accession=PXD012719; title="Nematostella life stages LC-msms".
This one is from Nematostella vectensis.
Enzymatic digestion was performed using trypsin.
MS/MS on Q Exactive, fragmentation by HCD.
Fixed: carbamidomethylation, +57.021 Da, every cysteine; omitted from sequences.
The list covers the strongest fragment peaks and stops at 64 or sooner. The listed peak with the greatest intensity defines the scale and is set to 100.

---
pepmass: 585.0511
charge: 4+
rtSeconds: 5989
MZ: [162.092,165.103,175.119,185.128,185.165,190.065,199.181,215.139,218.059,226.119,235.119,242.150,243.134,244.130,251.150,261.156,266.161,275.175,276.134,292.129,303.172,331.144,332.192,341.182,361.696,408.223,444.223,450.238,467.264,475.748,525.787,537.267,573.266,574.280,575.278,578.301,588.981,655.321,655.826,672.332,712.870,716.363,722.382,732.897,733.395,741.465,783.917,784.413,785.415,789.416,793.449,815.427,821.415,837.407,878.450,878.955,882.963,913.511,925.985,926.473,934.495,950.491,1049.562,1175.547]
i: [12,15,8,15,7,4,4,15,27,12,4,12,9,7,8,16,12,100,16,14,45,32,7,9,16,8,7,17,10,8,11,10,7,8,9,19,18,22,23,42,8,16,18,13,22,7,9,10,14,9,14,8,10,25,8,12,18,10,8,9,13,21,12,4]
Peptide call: CGILEPDKDFLVLDGKEFNK
Est. probability: 99%
Elemental formula: C105H165N25O33S
Precursor mass error: +1.3 ppm
Bond coverage: 13 of 19
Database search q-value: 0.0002
Protein: Cation-transporting P-type ATPase N-terminal domain-containing protein (NEMVEDRAFT_v1g166011, A7S3I0)
Stretches of unproven order: C1-G2, P6-K8, D9-F10, G15-K16, N19-K20
Interpreted peaks:
- a2, 190.065
- b2, 218.059
- y2-NH3, 244.130
- y2, 261.156
- b3, 331.144
- internal PDK, 341.182
- y6 2+, 361.696
- y3, 408.223
- b4, 444.223
- y8 2+, 475.748
- y4, 537.267
- b5, 573.266
- y15 3+, 588.981
- y12 2+, 712.870
- internal PDKDFL, 716.363
- y6, 722.382
- y7, 837.407
- y15 2+, 882.963
- y8, 950.491
- y9, 1049.562
- b10, 1175.547